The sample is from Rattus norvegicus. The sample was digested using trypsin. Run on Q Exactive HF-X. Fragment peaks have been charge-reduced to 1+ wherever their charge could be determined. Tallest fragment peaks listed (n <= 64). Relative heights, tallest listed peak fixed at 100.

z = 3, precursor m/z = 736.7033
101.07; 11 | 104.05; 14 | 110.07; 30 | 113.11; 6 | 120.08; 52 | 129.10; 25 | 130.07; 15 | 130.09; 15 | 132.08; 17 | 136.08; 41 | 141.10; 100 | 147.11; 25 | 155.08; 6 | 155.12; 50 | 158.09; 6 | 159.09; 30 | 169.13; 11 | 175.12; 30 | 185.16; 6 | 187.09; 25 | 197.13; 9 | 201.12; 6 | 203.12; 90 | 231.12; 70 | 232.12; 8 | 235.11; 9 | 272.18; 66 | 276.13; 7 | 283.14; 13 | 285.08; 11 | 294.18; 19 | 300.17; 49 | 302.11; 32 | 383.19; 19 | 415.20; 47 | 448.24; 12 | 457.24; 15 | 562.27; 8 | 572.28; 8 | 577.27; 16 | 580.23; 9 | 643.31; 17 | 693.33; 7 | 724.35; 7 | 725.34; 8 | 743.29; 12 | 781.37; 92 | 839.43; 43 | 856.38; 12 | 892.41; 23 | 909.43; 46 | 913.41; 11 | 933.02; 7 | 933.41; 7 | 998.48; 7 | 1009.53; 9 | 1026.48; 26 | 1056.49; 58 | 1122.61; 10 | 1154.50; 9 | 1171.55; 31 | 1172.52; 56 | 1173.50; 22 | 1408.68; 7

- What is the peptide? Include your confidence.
  VMLPGQC[Carbamidomethyl]HYLGLPVADYFK (almost certain)

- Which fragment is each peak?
  147.11  y1
294.18  y2
457.24  y3
572.28  y4
643.31  y5
839.43  y7
1009.53  y9
1122.61  y10
231.12  b2
129.10  y1-H2O
130.09  y1-NH3
203.12  a2
283.14  int PGQ
383.19  int PVAD
580.23  int PGQC[Carbamidomethyl]H
693.33  int PVADYF
743.29  int PGQC[Carbamidomethyl]HY
101.07  imm(Q)
104.05  imm(M)
110.07  imm(H)
120.08  imm(F)
136.08  imm(Y)